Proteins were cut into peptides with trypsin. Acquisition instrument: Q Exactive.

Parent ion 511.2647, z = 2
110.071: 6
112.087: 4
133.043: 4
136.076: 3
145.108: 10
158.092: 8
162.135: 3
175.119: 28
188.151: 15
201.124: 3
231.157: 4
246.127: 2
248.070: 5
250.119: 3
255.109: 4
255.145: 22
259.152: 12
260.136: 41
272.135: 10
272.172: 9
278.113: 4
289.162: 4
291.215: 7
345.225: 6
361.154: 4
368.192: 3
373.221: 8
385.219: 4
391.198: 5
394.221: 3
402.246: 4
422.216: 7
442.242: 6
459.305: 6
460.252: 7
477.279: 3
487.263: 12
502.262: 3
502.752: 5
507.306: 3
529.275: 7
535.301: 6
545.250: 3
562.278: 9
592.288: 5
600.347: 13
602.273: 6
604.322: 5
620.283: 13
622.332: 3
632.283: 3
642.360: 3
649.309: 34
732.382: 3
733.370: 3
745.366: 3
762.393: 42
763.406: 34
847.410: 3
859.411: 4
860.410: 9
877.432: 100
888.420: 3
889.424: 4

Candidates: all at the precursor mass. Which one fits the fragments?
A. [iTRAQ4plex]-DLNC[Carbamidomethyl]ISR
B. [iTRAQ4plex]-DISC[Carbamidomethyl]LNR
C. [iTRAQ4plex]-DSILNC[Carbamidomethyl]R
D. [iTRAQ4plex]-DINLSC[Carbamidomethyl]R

It's B: [iTRAQ4plex]-DISC[Carbamidomethyl]LNR. Series b and y, matched ions: 7 for A, 12 for B, 6 for C and 8 for D.

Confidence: 0.99
Marked peaks:
112.087	imm R-NH3
133.043	imm C(cam)
145.108	intact tag
158.092	y1-NH3
175.119	y1
201.124	int(IS)
248.070	int(SC[Carbamidomethyl])
260.136	b1
272.135	y2-NH3
289.162	y2
345.225	a2
361.154	int(ISC[Carbamidomethyl])
373.221	b2
385.219	y3-NH3
402.246	y3
442.242	b3-H2O
460.252	b3
502.262	precursor-H2O++
502.752	precursor-NH3++
545.250	y4-NH3
562.278	y4
592.288	a4
602.273	b4-H2O
620.283	b4
632.283	y5-NH3
649.309	y5
733.370	b5
745.366	y6-NH3
762.393	y6
847.410	b6